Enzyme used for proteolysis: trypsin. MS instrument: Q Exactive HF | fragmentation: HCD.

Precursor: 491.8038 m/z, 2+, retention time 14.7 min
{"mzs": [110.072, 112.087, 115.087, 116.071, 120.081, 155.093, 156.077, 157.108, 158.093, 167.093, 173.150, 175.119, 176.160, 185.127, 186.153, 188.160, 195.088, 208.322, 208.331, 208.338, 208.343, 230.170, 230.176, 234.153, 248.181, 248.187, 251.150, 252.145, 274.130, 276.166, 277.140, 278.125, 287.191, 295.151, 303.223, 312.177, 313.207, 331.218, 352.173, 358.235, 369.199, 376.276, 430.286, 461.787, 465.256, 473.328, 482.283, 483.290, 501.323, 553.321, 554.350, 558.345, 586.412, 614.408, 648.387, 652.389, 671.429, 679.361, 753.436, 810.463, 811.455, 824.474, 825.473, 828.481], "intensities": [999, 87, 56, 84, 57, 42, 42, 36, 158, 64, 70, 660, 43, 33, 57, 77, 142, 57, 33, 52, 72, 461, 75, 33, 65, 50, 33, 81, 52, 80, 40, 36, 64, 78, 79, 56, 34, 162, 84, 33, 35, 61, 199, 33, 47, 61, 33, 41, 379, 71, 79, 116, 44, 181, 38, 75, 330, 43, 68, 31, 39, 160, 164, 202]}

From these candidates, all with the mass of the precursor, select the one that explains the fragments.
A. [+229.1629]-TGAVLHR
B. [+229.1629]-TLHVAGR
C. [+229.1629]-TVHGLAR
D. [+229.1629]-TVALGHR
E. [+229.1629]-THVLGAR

Select D ([+229.1629]-TVALGHR).

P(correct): 99%
Assigned peaks:
| m/z | ion |
|---|---|
| 110.072 | imm(H) |
| 112.087 | imm(R-NH3) |
| 157.108 | y1-H2O+ |
| 158.093 | y1-NH3+ |
| 167.093 | int GH-CO |
| 175.119 | y1+ |
| 185.127 | int AL |
| 195.088 | int GH |
| 230.170 | whole tag |
| 295.151 | y2-NH3+ |
| 303.223 | a1+ |
| 312.177 | y2+ |
| 331.218 | b1+ |
| 352.173 | y3-NH3+ |
| 369.199 | y3+ |
| 430.286 | b2+ |
| 465.256 | y4-NH3+ |
| 473.328 | a3+ |
| 482.283 | y4+ |
| 483.290 | parent-NH3++ |
| 501.323 | b3+ |
| 553.321 | y5+ |
| 586.412 | a4+ |
| 614.408 | b4+ |
| 652.389 | y6+ |
| 671.429 | b5+ |